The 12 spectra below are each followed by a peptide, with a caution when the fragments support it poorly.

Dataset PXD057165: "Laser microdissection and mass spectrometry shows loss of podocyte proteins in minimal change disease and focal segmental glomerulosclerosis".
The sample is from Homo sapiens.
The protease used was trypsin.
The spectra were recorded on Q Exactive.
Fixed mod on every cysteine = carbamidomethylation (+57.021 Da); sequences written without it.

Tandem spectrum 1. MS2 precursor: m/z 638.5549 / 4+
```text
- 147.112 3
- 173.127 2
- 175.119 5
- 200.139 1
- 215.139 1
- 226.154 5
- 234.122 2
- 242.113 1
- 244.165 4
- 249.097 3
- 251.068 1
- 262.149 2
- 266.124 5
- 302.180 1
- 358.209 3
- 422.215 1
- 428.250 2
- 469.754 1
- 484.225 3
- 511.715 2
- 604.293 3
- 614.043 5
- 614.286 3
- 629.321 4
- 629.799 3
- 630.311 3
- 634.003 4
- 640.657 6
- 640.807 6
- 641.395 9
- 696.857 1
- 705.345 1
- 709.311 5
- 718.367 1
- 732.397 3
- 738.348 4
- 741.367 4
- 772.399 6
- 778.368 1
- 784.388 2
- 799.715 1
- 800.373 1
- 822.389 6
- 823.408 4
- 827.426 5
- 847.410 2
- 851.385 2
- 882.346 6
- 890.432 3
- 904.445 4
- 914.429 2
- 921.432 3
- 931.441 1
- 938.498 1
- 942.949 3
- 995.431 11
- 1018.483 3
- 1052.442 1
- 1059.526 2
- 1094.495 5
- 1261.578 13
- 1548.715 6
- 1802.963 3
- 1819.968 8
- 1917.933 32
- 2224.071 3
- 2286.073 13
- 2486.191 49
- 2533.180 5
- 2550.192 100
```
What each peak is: 2286.073 = y21; 175.119 = y1; 266.124 = b2; 904.445 = y8; 604.293 = y22^4; 732.397 = y6; 249.097 = b2-NH3; 302.180 = y5^2; 422.215 = b4
Peptide candidates:
#1 HQGVM(ox)VGMGQK(me)DSYVGDEAQSK(me)R, probability 15%
#2 HQGVMVGM(ox)GQK(me)DSYVGDEAQSK(me)R, probability 15%

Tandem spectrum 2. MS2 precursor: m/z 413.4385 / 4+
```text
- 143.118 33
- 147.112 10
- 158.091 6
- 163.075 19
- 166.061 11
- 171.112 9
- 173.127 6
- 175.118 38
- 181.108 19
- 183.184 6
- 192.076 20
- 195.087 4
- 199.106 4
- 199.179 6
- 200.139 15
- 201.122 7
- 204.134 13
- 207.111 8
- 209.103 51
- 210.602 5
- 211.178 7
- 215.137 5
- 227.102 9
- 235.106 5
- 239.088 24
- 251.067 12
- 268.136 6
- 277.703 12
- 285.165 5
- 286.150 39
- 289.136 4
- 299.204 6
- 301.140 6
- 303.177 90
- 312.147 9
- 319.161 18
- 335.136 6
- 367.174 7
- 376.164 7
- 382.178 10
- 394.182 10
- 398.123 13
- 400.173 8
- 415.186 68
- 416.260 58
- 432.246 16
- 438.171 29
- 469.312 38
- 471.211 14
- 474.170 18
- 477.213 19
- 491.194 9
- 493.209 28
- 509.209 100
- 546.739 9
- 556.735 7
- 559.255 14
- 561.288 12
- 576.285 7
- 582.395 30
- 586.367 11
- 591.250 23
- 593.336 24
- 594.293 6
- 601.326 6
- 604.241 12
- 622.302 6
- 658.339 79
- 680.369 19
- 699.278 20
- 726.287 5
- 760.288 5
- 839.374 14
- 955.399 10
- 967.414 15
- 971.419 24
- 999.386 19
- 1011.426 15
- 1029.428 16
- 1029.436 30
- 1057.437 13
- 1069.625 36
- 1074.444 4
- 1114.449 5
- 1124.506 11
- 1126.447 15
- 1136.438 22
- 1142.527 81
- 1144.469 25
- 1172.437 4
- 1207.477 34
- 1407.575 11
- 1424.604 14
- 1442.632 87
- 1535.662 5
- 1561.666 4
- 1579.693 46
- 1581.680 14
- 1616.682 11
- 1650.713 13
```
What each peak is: none
Peptide candidates: no reliable match

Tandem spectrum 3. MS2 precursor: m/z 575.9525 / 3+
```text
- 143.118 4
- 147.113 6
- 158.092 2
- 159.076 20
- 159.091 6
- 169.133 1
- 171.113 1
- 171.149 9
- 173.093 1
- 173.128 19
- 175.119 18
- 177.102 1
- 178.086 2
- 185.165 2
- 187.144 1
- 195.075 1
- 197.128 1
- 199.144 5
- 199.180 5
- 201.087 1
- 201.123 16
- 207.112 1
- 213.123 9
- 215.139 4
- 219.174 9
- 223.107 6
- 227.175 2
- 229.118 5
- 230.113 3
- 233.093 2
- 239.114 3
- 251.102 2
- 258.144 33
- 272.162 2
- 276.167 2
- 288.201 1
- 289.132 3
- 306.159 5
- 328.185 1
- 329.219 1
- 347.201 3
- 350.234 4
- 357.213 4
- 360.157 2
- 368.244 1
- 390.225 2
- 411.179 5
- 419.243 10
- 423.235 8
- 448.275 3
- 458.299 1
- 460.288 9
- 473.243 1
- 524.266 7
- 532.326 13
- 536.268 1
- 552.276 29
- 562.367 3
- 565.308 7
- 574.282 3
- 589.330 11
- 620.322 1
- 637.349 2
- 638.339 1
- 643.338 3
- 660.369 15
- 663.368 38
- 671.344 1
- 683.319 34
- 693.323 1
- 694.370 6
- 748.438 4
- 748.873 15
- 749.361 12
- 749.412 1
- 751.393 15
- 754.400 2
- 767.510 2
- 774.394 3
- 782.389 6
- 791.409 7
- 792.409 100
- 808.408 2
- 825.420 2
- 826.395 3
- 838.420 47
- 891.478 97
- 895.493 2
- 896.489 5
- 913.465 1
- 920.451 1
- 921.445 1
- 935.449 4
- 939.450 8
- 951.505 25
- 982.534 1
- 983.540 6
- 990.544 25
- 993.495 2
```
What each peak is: 175.119 = y1; 748.873 = y13^2; 660.369 = y6; 589.330 = y5; 460.288 = y4; 791.409 = y7; 935.449 = b8; 230.113 = b2; 347.201 = y3; 643.338 = y6-NH3; 158.092 = y1-NH3; 920.451 = y8; 693.323 = b6
Peptide candidates:
#1 TQEQLALEMAELTAR plus a sodium ion in place of a proton (+21.982 Da), site not determined, probability 40%

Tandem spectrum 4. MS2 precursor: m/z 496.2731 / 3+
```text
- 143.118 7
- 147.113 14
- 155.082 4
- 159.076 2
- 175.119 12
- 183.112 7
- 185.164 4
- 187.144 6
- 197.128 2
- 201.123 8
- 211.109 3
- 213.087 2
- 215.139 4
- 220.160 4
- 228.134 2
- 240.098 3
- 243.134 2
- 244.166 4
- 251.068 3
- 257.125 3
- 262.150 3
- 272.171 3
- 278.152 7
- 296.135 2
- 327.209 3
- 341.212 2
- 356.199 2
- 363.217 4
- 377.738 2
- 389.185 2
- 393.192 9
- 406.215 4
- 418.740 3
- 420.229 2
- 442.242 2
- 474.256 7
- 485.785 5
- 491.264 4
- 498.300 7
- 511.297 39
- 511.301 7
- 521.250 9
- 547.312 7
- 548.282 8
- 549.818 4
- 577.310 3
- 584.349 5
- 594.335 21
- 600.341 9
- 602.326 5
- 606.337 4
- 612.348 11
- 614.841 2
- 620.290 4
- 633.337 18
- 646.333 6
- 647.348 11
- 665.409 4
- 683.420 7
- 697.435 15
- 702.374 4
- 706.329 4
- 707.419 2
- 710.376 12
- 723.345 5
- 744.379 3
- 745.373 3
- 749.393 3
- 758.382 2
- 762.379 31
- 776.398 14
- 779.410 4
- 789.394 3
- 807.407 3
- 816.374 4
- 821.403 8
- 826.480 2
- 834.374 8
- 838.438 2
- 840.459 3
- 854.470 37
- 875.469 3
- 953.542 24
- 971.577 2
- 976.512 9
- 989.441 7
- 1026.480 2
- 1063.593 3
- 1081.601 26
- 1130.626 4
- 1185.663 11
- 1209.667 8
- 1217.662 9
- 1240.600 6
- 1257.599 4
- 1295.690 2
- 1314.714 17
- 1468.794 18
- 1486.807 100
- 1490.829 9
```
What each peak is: 1486.807 = prec; 511.297 = b4; 854.470 = b7; 762.379 = y6; 1081.601 = b9; 953.542 = b8; 594.335 = b5-H2O; 633.337 = y5; 147.113 = y1; 612.348 = b5; 976.512 = y8; 1209.667 = b10; 278.152 = y2; 584.349 = a5; 406.215 = y3; 363.217 = b6^2; 1063.593 = b9-H2O; 744.379 = y6-H2O; 875.469 = y7; 418.740 = b7-H2O^2; 707.419 = b6-H2O; 389.185 = y3-NH3; 826.480 = a7
Peptide candidates:
#1 RK(me)PDTIEVQQMK, probability 70%
#2 RKPD(me)TIEVQQMK, probability 10%
#3 R(me)KPDTIEVQQMK, probability 5%

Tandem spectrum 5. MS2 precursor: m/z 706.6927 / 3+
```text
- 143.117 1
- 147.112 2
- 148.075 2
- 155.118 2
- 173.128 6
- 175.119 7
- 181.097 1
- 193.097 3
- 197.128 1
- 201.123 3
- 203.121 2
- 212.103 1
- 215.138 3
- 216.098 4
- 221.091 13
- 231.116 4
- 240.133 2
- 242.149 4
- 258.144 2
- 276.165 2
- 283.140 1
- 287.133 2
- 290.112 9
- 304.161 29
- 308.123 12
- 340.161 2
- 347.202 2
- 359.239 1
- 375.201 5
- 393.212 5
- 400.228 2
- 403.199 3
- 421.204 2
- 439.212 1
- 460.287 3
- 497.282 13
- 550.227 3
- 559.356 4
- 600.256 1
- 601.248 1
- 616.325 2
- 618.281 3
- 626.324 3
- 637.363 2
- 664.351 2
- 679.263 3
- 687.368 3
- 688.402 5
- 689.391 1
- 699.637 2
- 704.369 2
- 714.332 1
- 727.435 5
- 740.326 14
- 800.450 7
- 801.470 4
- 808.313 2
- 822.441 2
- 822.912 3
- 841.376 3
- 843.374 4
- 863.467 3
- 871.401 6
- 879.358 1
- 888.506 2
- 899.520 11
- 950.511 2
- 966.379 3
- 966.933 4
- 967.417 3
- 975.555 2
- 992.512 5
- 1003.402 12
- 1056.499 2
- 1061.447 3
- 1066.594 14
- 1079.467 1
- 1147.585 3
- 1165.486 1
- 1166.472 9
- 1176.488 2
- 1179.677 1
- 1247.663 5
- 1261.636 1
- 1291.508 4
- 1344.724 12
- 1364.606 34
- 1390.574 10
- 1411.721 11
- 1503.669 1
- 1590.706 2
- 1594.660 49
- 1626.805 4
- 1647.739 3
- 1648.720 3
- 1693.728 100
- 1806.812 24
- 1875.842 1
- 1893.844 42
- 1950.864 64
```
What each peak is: none
Peptide candidates: no reliable match

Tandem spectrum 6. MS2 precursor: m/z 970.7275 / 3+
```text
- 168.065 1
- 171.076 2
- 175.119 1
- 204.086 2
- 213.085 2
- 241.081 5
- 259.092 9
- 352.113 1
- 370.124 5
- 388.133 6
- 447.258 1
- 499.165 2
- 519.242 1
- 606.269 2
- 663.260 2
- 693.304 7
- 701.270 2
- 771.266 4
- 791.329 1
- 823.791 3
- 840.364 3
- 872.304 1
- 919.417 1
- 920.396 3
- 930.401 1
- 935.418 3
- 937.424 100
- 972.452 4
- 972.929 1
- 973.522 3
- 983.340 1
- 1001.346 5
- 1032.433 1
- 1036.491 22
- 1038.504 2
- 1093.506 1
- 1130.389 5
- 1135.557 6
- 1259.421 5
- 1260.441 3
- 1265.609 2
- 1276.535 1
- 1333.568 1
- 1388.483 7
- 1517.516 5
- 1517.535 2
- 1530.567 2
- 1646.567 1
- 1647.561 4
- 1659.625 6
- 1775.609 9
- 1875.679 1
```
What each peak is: 937.424 = y8; 1036.491 = y9; 259.092 = internal EE; 1775.609 = b15; 693.304 = y6; 1388.483 = b12; 388.133 = internal EEE; 1135.557 = y10; 1259.421 = b11; 370.124 = internal EEE-H2O; 1001.346 = b9; 1130.389 = b10; 241.081 = internal EE-H2O; 771.266 = b7; 840.364 = y7; 920.396 = y8-NH3; 823.791 = b14^2; 1517.535 = b13; 663.260 = internal PFSSDE; 606.269 = y5; 983.340 = b9-H2O; 919.417 = y8-H2O; 872.304 = b8; 1333.568 = b24-H3PO4^2; 519.242 = y4; 1646.567 = b14; 1032.433 = b10-H3PO4
Peptide candidates:
#1 RSS(ph)TSGDTEEEEEEEVVPFSSDEQK, probability 30%
#2 RS(ph)STSGDTEEEEEEEVVPFSSDEQK, probability 30%
#3 RSSTS(ph)GDTEEEEEEEVVPFSSDEQK, probability 30%
#4 RSST(ph)SGDTEEEEEEEVVPFSSDEQK, probability 10%
Source protein: Zinc finger protein 185 (ZNF185, O15231); Residues: 151-175; Taxon: Homo sapiens

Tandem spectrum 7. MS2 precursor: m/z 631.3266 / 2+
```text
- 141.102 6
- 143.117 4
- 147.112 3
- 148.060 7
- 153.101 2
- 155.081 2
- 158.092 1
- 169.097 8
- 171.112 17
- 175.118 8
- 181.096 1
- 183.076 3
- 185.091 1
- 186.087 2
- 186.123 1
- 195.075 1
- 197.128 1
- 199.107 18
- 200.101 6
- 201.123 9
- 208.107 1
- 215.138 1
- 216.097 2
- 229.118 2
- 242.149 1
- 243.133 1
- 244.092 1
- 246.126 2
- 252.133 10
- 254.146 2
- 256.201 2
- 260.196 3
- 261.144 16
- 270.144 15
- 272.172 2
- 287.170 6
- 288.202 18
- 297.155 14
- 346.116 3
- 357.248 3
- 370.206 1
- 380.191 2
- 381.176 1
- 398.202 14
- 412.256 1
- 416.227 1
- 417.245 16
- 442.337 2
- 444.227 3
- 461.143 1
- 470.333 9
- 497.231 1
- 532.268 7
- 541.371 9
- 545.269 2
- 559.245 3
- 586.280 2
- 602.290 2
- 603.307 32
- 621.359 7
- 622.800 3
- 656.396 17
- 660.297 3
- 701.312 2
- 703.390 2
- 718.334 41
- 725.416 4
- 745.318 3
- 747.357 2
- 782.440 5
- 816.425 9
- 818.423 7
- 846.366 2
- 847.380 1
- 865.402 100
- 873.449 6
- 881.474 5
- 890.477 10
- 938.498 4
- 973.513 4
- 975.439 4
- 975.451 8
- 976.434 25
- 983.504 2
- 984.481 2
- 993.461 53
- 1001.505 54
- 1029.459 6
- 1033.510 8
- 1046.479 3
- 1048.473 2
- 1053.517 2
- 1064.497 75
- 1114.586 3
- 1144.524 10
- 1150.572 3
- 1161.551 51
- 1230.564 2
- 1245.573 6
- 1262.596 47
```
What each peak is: 1001.505 = b9; 656.396 = b6; 261.144 = y2; 541.371 = b5; 470.333 = b4; 816.425 = b7; 148.060 = y1; 873.449 = b8; 973.513 = a9; 357.248 = b3; 1114.586 = b10; 984.481 = b9-NH3; 983.504 = b9-H2O; 442.337 = a4; 256.201 = b2; 243.133 = y2-H2O
Peptide candidates:
#1 K(me)ITIADCGQLE, probability 90%
Mass error: +0.2 ppm; Source protein: Peptidyl-prolyl cis-trans isomerase A (PPIA, P62937); Residues: 155-165; Taxon: Homo sapiens

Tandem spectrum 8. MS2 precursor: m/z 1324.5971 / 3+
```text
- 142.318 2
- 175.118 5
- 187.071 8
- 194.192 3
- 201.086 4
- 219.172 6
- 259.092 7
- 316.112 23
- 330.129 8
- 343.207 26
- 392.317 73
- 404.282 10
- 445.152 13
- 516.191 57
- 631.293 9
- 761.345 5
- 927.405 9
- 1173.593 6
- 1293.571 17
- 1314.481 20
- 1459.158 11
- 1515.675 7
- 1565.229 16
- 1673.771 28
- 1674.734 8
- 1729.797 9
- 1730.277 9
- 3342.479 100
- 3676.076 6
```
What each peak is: 516.191 = b5; 343.207 = y3; 316.112 = b3; 1314.481 = y10; 445.152 = b4; 927.405 = b9-H2O; 631.293 = y5; 187.071 = b2; 330.129 = internal AEE; 175.118 = y1
Peptide candidates:
#1 DAEEAISQTIDTIVDMIKNN(deam)VEQVCCSFECQPAR, probability 25%
#2 DAEEAISQTIDTIVDMIKN(deam)NVEQVCCSFECQPAR, probability 25%
#3 DAEEAISQTIDTIVDMIKNNVEQ(deam)VCCSFECQPAR, probability 5%

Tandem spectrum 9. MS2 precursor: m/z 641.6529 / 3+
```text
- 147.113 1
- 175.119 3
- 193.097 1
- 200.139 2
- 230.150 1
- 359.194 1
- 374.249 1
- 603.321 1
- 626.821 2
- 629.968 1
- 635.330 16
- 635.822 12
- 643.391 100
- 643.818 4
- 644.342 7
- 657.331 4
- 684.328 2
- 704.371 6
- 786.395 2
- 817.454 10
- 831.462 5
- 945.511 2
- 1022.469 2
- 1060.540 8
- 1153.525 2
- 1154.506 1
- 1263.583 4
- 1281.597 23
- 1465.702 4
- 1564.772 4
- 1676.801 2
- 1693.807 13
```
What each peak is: 1693.807 = y15; 831.462 = y8; 1465.702 = y13; 1564.772 = y14; 175.119 = y1; 1676.801 = y15-NH3; 230.150 = b2; 359.194 = b3; 374.249 = y3
Peptide candidates:
#1 TKEVVCTNCPTGTTGK(me)R, probability 35%

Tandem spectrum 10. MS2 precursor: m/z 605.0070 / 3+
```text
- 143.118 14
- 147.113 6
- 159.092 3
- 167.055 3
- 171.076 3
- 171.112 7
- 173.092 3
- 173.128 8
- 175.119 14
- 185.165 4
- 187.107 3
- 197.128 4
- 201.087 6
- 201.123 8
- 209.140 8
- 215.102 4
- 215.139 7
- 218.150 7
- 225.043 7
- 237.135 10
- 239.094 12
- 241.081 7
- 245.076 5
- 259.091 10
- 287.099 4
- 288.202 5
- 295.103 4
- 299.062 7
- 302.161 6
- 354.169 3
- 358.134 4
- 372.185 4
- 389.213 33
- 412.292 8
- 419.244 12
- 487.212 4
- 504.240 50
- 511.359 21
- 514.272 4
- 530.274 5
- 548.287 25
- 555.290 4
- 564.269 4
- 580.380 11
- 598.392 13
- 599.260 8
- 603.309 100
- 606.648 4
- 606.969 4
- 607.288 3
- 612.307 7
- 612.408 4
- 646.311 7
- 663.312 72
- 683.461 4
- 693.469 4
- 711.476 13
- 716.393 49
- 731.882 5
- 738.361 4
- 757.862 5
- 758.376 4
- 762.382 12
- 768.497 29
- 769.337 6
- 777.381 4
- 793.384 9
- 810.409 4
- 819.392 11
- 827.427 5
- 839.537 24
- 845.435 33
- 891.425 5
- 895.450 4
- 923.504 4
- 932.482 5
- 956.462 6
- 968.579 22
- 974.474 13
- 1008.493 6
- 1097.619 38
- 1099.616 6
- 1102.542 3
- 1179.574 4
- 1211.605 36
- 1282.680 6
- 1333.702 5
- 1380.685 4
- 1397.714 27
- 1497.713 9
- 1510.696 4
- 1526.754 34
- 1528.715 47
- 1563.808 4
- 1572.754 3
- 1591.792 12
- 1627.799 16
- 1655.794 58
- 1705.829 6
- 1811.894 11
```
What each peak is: 603.309 = y6; 504.240 = y5; 716.393 = y7; 1097.619 = b11; 389.213 = y4; 845.435 = y8; 768.497 = b8; 839.537 = b9; 968.579 = b10; 511.359 = b5; 143.118 = internal IG-CO; 598.392 = b6; 711.476 = b7; 974.474 = y9; 580.380 = b6-H2O; 259.091 = internal EE; 412.292 = b4; 201.123 = y2-NH3; 171.112 = internal IG; 241.081 = internal EE-H2O; 218.150 = y2; 147.113 = y1; 956.462 = y9-H2O; 302.161 = y6^2; 201.087 = internal AE; 827.427 = y8-H2O; 693.469 = b7-H2O; 358.134 = internal DGNA; 372.185 = y4-NH3; 215.102 = internal VD; 287.099 = internal DGN; 487.212 = y5-NH3; 1102.542 = y11; 187.107 = internal VS; 173.092 = internal AE-CO
Peptide candidates:
#1 GVK(me)LVSIGAEEIVDGNAK, probability 55%

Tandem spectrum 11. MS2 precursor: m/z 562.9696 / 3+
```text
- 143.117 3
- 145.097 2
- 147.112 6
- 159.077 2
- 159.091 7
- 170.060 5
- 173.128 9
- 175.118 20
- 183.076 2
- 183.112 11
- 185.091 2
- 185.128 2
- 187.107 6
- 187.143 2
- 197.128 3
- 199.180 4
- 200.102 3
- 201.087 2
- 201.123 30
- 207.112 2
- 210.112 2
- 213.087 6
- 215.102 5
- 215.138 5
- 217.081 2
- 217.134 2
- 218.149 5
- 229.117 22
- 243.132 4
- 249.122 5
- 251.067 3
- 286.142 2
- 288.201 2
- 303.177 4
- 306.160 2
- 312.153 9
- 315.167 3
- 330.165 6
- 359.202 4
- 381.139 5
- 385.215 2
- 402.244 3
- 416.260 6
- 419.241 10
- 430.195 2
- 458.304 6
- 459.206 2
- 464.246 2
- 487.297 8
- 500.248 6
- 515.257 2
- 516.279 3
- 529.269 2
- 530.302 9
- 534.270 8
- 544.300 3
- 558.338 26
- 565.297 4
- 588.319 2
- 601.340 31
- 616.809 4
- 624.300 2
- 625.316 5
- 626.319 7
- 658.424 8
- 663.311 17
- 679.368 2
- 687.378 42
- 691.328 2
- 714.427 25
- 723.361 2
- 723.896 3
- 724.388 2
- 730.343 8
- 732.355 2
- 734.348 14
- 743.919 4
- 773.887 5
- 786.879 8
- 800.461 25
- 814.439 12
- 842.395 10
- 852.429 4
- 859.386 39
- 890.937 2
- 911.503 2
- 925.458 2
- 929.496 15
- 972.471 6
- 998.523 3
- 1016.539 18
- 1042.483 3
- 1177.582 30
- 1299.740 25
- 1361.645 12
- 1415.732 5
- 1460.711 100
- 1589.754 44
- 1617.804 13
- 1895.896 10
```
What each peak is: 859.386 = b8; 601.340 = y5; 714.427 = y6; 175.118 = y1; 530.302 = y4; 730.343 = b7; 534.270 = b10-H2O^2; 972.471 = b9; 249.122 = b5-H2O^2; 402.244 = y3; 430.195 = b8^2; 385.215 = y3-NH3; 515.257 = b5
Peptide candidates:
#1 SRAEASQELLAQLNR as its M+1 isotope, probability 98%
Source protein: Ubiquitin-like modifier-activating enzyme 7 (UBA7, P41226); Residues: 86-100; Taxon: Homo sapiens

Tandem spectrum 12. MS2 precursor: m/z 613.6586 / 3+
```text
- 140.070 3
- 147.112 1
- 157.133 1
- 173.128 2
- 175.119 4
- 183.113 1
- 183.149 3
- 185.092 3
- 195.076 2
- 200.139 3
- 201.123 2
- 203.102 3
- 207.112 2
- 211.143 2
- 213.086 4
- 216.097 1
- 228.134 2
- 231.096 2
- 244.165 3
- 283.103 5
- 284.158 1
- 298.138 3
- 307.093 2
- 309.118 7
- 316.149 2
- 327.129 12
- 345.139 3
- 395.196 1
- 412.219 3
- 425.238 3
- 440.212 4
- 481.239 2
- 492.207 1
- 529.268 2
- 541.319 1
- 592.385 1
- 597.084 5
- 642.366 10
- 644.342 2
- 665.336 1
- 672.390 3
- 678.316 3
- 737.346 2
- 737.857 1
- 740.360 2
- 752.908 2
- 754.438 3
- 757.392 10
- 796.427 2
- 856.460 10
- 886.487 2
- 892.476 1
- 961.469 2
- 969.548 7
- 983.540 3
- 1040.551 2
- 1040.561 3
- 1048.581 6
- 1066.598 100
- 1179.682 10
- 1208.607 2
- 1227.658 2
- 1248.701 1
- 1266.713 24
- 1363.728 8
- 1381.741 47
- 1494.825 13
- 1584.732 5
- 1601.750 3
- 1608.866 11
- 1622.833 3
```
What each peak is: 1066.598 = y9; 1381.741 = y12; 1266.713 = y11; 1494.825 = y13; 327.129 = b3-H2O; 1608.866 = y14; 856.460 = y7; 642.366 = y5; 757.392 = y6; 1179.682 = y10; 1363.728 = y12-H2O; 969.548 = y8; 1048.581 = y9-H2O; 175.119 = y1; 213.086 = b2-H2O; 440.212 = b4-H2O; 200.139 = internal NL-CO; 345.139 = b3; 425.238 = internal PLVD; 298.138 = internal LDS-H2O; 203.102 = a2; 183.149 = internal LP-CO; 211.143 = internal LP; 796.427 = y14-NH3^2; 173.128 = internal SL-CO; 228.134 = internal NL; 231.096 = b2; 740.360 = y6-NH3; 201.123 = internal SL; 316.149 = internal LDS; 541.319 = y4; 216.097 = internal TN; 1248.701 = y11-H2O; 183.113 = internal SL-H2O
Peptide candidates:
#1 ETNLDSLPLVDTHSK(me)R, probability 85%
Mass error: +0.3 ppm; Source protein: Vimentin (VIM, P08670); Residues: 425-440; Taxon: Homo sapiens